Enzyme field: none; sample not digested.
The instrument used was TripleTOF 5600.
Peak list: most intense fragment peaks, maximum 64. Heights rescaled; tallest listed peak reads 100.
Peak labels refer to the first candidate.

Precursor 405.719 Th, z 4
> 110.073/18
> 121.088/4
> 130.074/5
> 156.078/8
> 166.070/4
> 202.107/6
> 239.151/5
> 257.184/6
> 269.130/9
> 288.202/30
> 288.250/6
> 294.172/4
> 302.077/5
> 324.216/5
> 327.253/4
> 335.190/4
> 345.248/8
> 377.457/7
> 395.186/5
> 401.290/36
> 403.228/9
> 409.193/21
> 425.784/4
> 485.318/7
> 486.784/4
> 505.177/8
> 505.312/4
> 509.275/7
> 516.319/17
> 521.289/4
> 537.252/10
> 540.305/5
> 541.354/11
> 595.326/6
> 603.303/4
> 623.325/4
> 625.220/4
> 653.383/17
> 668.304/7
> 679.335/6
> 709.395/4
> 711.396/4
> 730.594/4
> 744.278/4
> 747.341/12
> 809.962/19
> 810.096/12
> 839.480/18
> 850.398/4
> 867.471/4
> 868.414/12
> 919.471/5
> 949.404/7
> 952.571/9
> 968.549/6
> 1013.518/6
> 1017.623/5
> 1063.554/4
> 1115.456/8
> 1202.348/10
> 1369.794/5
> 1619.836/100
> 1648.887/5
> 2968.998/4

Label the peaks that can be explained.
* 288.202 = y2 +RL
* 401.290 = y3 +I
* 516.319 = y4 +D
* 653.383 = y5 +H
* 839.480 = y7 +SV
* 952.571 = y8 +L
* 294.172 = b2 +RH
* 409.193 = b3 +D
* 537.252 = b4 +Q
* 269.130 = b4++
* 668.304 = b5 +M
* 868.414 = b7 +LS
* 850.398 = b7-H2O
* 1619.836 = prec
* 110.073 = imm(H)

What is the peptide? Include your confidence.
1. RHDQMLSVHDIRL (prob. 99%)

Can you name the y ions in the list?
y2, y3, y4, y5, y7 and y8.

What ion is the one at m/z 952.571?
The peak at m/z 952.571 belongs to y8, i.e. the last 8 residues (LSVHDIRL), charge 1+.

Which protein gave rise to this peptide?
TNF receptor-associated factor 3 (TRAF3, Q13114), residues 387 to 399.

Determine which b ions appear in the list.
b2, b3, b4, b5 and b7.